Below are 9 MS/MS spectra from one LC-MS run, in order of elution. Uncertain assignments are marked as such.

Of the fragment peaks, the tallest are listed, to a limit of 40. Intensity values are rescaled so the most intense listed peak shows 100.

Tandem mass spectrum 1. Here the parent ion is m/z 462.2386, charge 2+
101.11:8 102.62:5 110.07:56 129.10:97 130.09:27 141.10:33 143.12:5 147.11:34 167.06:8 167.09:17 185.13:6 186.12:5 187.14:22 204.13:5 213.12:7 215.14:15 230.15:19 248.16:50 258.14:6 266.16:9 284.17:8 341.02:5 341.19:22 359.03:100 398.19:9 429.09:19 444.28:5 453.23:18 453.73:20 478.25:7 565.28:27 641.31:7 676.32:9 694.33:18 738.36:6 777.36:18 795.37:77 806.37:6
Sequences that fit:
- KTESH(+57.02)HK 55%
- KTESHH(+57.02)K 15%
Peak identities (top candidate):
101.11 8 a(1)+
102.62 5 none
110.07 56 imm(H)
129.10 97 y(1)-H2O+
130.09 27 y(1)-NH3+
141.10 33 none
143.12 5 none
147.11 34 y(1)+
167.06 8 none
167.09 17 none
185.13 6 none
186.12 5 none
187.14 22 none
204.13 5 none
213.12 7 b(2)-NH3+
215.14 15 none
230.15 19 b(2)+
248.16 50 none
258.14 6 none
266.16 9 y(2)-H2O+
284.17 8 y(2)+
341.02 5 none
341.19 22 none
359.03 100 none
398.19 9 y(6)++
429.09 19 none
444.28 5 none
453.23 18 p-H2O++
453.73 20 p-NH3++
478.25 7 y(3)+
565.28 27 y(4)+
641.31 7 none
676.32 9 none
694.33 18 y(5)+
738.36 6 none
777.36 18 b(6)+
795.37 77 y(6)+
806.37 6 none

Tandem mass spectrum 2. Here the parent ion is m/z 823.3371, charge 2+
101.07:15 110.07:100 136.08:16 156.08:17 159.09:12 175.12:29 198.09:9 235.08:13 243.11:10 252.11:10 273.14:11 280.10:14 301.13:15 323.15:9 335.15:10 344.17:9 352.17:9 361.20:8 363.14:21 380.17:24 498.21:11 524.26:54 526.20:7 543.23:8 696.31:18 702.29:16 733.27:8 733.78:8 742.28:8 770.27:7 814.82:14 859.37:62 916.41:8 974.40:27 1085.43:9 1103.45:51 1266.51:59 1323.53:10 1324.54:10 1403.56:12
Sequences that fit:
- (+57.02)-ANHYEDYGDYWR 75%
Peak identities:
101.07 15 a(1)+
110.07 100 imm(H)
136.08 16 imm(Y)
156.08 17 none
159.09 12 imm(W)
175.12 29 y(1)+
198.09 9 none
235.08 13 none
243.11 10 b(2)+
252.11 10 int. NH
273.14 11 int. HY-CO
280.10 14 none
301.13 15 int. HY
323.15 9 none
335.15 10 none
344.17 9 y(2)-NH3+
352.17 9 a(3)+
361.20 8 y(2)+
363.14 21 b(3)-NH3+
380.17 24 b(3)+
498.21 11 none
524.26 54 y(3)+
526.20 7 b(4)-NH3+
543.23 8 b(4)+
696.31 18 y(5)+
702.29 16 y(10)++
733.27 8 none
733.78 8 none
742.28 8 none
770.27 7 b(6)-NH3+
814.82 14 p-NH3++
859.37 62 y(6)+
916.41 8 none
974.40 27 y(7)+
1085.43 9 y(8)-H2O+
1103.45 51 y(8)+
1266.51 59 y(9)+
1323.53 10 none
1324.54 10 none
1403.56 12 y(10)+

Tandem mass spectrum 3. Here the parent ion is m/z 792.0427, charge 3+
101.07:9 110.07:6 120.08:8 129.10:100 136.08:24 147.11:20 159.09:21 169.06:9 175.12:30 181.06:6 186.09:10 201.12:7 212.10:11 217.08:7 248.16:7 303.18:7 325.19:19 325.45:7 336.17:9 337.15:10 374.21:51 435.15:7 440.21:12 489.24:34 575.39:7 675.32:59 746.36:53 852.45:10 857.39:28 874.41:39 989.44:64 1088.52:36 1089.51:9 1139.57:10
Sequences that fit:
- GQKPNIDVTDAM(+15.99)VDQAWDAQR 99%
Peak identities:
101.07 9 imm(Q)
110.07 6 none
120.08 8 none
129.10 100 none
136.08 24 none
147.11 20 none
159.09 21 imm(W)
169.06 9 b(2)-NH3+
175.12 30 y(1)+
181.06 6 none
186.09 10 b(2)+
201.12 7 int. VT
212.10 11 int. PN
217.08 7 int. TD
248.16 7 none
303.18 7 y(2)+
325.19 19 int. PNI
325.45 7 none
336.17 9 none
337.15 10 none
374.21 51 y(3)+
435.15 7 int. TDAM(+15.99)
440.21 12 int. PNID
489.24 34 y(4)+
575.39 7 none
675.32 59 y(5)+
746.36 53 y(6)+
852.45 10 b(8)+
857.39 28 y(7)-NH3+
874.41 39 y(7)+
989.44 64 y(8)+
1088.52 36 y(9)+
1089.51 9 none
1139.57 10 b(11)+

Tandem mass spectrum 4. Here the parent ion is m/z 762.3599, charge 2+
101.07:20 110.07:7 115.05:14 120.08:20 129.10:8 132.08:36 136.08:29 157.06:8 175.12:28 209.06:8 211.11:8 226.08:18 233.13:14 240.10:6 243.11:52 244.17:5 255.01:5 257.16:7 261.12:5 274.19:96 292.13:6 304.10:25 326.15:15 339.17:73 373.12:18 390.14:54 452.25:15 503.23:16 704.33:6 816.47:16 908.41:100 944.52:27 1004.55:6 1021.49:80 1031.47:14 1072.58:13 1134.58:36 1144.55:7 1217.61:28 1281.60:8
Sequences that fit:
- NQM(+15.99)ILFGE(+57.02)EDVR 25%
- NQM(+15.99)ILFGEE(+57.02)DVR 25%
- NQM(+15.99)ILFGEED(+57.02)VR 20%
Peak identities (top candidate):
101.07 20 imm(Q)
110.07 7 none
115.05 14 none
120.08 20 imm(F)
129.10 8 none
132.08 36 none
136.08 29 none
157.06 8 none
175.12 28 y(1)+
209.06 8 none
211.11 8 none
226.08 18 b(2)-NH3+
233.13 14 none
240.10 6 none
243.11 52 b(2)+
244.17 5 none
255.01 5 none
257.16 7 y(2)-NH3+
261.12 5 none
274.19 96 y(2)+
292.13 6 none
304.10 25 none
326.15 15 b(3)-CH4SO+
339.17 73 none
373.12 18 b(3)-NH3+
390.14 54 b(3)+
452.25 15 none
503.23 16 b(4)+
704.33 6 y(5)+
816.47 16 none
908.41 100 y(7)+
944.52 27 none
1004.55 6 none
1021.49 80 y(8)+
1031.47 14 none
1072.58 13 none
1134.58 36 y(9)+
1144.55 7 none
1217.61 28 y(10)-CH4SO+
1281.60 8 y(10)+

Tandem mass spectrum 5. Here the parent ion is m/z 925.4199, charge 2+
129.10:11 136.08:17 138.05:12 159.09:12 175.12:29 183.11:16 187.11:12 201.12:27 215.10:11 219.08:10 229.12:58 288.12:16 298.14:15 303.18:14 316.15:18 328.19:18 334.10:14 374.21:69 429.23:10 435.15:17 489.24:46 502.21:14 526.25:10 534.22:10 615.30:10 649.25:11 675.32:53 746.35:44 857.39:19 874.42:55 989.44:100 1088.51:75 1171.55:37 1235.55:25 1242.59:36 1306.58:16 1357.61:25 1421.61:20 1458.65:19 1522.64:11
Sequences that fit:
- IDVTDAM(+15.99)VDQAWDAQR 99%
Peak identities:
129.10 11 none
136.08 17 none
138.05 12 none
159.09 12 imm(W)
175.12 29 y(1)+
183.11 16 none
187.11 12 int. DV-CO
201.12 27 a(2)+
215.10 11 int. DV
219.08 10 int. AM(+15.99)
229.12 58 b(2)+
288.12 16 int. TDA
298.14 15 int. DVT-H2O
303.18 14 y(2)+
316.15 18 int. DVT
328.19 18 b(3)+
334.10 14 int. DAM(+15.99)
374.21 69 y(3)+
429.23 10 b(4)+
435.15 17 int. TDAM(+15.99)
489.24 46 y(4)+
502.21 14 none
526.25 10 b(5)-H2O+
534.22 10 none
615.30 10 b(6)+
649.25 11 none
675.32 53 y(5)+
746.35 44 y(6)+
857.39 19 y(7)-NH3+
874.42 55 y(7)+
989.44 100 y(8)+
1088.51 75 y(9)+
1171.55 37 y(10)-CH4SO+
1235.55 25 y(10)+
1242.59 36 y(11)-CH4SO+
1306.58 16 y(11)+
1357.61 25 y(12)-CH4SO+
1421.61 20 y(12)+
1458.65 19 y(13)-CH4SO+
1522.64 11 none

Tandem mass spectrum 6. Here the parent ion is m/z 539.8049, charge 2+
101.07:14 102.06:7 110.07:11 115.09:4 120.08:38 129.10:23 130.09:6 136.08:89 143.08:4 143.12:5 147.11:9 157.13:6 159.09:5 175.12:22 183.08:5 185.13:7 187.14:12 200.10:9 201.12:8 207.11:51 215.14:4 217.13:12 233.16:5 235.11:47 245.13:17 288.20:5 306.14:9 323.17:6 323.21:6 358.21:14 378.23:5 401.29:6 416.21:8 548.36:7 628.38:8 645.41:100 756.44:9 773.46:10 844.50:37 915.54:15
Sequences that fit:
- YAAQPFLLR 99%
Peak identities:
101.07 14 imm(Q)
102.06 7 none
110.07 11 none
115.09 4 int. AA-CO
120.08 38 imm(F)
129.10 23 none
130.09 6 none
136.08 89 imm(Y)
143.08 4 int. AA
143.12 5 none
147.11 9 none
157.13 6 none
159.09 5 none
175.12 22 y(1)+
183.08 5 none
185.13 7 none
187.14 12 none
200.10 9 int. AQ
201.12 8 none
207.11 51 a(2)+
215.14 4 none
217.13 12 int. PF-CO
233.16 5 none
235.11 47 b(2)+
245.13 17 int. PF
288.20 5 y(2)+
306.14 9 b(3)+
323.17 6 none
323.21 6 y(5)++
358.21 14 int. PFL
378.23 5 none
401.29 6 y(3)+
416.21 8 none
548.36 7 y(4)+
628.38 8 y(5)-NH3+
645.41 100 y(5)+
756.44 9 y(6)-NH3+
773.46 10 y(6)+
844.50 37 y(7)+
915.54 15 y(8)+

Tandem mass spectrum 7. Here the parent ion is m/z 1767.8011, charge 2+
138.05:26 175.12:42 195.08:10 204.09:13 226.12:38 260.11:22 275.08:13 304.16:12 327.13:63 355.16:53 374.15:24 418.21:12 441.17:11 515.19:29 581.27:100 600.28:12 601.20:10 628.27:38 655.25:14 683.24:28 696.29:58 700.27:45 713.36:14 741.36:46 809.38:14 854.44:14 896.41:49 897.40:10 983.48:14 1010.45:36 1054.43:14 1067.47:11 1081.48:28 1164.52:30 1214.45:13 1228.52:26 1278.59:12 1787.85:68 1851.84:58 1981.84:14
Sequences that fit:
- VC(+57.02)NPDNPQEC(+57.02)LLLEPGLNEIM(+15.99)ANSLDYNER isolated at M+1 99%
Peak identities:
138.05 26 none
175.12 42 y(1)+
195.08 10 none
204.09 13 none
226.12 38 int. PQ
260.11 22 b(2)+
275.08 13 int. C(+57.02)N
304.16 12 y(2)+
327.13 63 int. NPD
355.16 53 int. PQE
374.15 24 b(3)+
418.21 12 y(3)+
441.17 11 int. NPDN
515.19 29 int. PQEC(+57.02)
581.27 100 y(4)+
600.28 12 none
601.20 10 none
628.27 38 int. PQEC(+57.02)L
655.25 14 none
683.24 28 b(6)-NH3+
696.29 58 y(5)+
700.27 45 b(6)+
713.36 14 none
741.36 46 int. PQEC(+57.02)LL
809.38 14 y(6)+
854.44 14 none
896.41 49 y(7)+
897.40 10 none
983.48 14 none
1010.45 36 y(8)+
1054.43 14 b(9)+
1067.47 11 none
1081.48 28 y(9)+
1164.52 30 y(10)-CH4SO+
1214.45 13 b(10)+
1228.52 26 y(10)+
1278.59 12 none
1787.85 68 y(16)-CH4SO+
1851.84 58 y(16)+
1981.84 14 none

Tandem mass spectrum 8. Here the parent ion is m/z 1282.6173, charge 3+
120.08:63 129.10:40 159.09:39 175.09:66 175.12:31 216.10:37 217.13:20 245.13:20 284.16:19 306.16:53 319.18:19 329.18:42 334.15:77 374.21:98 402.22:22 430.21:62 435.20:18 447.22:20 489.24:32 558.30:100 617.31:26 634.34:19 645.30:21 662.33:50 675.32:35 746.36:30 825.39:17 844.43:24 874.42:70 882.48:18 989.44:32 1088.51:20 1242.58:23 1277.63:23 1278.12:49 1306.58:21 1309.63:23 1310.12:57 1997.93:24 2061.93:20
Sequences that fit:
- FWTNLYSLTVPFGQKPN(+0.98)IDVTDAM(+15.99)VDQAWDAQR isolated at M+2 75%
- FWTNLYSLTVPFGQ(+0.98)KPNIDVTDAM(+15.99)VDQAWDAQR isolated at M+2 10%
Peak identities (top candidate):
120.08 63 imm(F)
129.10 40 none
159.09 39 imm(W)
175.09 66 none
175.12 31 y(1)+
216.10 37 int. TN
217.13 20 int. PF-CO
245.13 20 int. PF
284.16 19 none
306.16 53 a(2)+
319.18 19 none
329.18 42 int. TNL
334.15 77 b(2)+
374.21 98 y(3)+
402.22 22 none
430.21 62 int. PFGQ
435.20 18 b(3)+
447.22 20 none
489.24 32 y(4)+
558.30 100 int. PFGQK
617.31 26 none
634.34 19 a(5)+
645.30 21 b(5)-NH3+
662.33 50 b(5)+
675.32 35 y(5)+
746.36 30 y(6)+
825.39 17 b(6)+
844.43 24 none
874.42 70 y(7)+
882.48 18 none
989.44 32 y(8)+
1088.51 20 y(9)+
1242.58 23 y(11)-CH4SO+
1277.63 23 none
1278.12 49 y(23)-CH4SO++
1306.58 21 y(11)+
1309.63 23 none
1310.12 57 y(23)++
1997.93 24 none
2061.93 20 none

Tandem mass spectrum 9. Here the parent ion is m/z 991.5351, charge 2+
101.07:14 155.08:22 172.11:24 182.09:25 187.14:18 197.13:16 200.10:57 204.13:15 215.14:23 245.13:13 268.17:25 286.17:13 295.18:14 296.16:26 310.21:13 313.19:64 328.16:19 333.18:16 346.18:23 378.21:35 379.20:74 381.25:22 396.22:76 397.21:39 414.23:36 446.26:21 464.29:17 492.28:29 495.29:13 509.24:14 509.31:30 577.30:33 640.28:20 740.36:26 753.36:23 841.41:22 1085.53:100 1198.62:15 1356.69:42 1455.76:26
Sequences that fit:
- QALTIVGTLPFTYMLEK(+57.02) 50%
- QALTIVGTLPFTYMLE(+57.02)K 25%
Peak identities (top candidate):
101.07 14 a(1)+
155.08 22 none
172.11 24 a(2)+
182.09 25 b(2)-H2O+
187.14 18 int. LT-CO
197.13 16 int. LT-H2O
200.10 57 b(2)+
204.13 15 y(1)+
215.14 23 int. LT
245.13 13 int. PF
268.17 25 int. ALT-H2O
286.17 13 int. ALT
295.18 14 b(3)-H2O+
296.16 26 b(3)-NH3+
310.21 13 none
313.19 64 b(3)+
328.16 19 none
333.18 16 y(2)+
346.18 23 int. PFT
378.21 35 none
379.20 74 none
381.25 22 none
396.22 76 b(4)-H2O+
397.21 39 b(4)-NH3+
414.23 36 b(4)+
446.26 21 y(3)+
464.29 17 none
492.28 29 none
495.29 13 none
509.24 14 int. PFTY
509.31 30 b(5)-H2O+
577.30 33 y(4)+
640.28 20 int. PFTYM
740.36 26 y(5)+
753.36 23 none
841.41 22 y(6)+
1085.53 100 y(8)+
1198.62 15 y(9)+
1356.69 42 y(11)+
1455.76 26 y(12)+

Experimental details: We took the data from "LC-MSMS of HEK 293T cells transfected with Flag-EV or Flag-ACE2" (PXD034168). The biological material was derived from Homo sapiens. Affinity purification–mass spectrometry to identify proteins interacting with the SARS-CoV-2 entry receptor ACE2. HEK293T cells were transfected with Flag-tagged ACE2 or Flag empty vector, lysates were immunoprecipitated with anti-FLAG beads, and the whole gel lane was analysed in two replicates per condition. Experimental condition: strain: HEK293T; material: cell lysate; genotype: Flag-ACE2 overexpression; treatment: bait: Flag-ACE2; extract: anti-FLAG M2 immunoprecipitation, whole gel lane. Proteins were proteolysed with trypsin. Spectra were acquired by HCD fragmentation; the instrument was Q Exactive HF.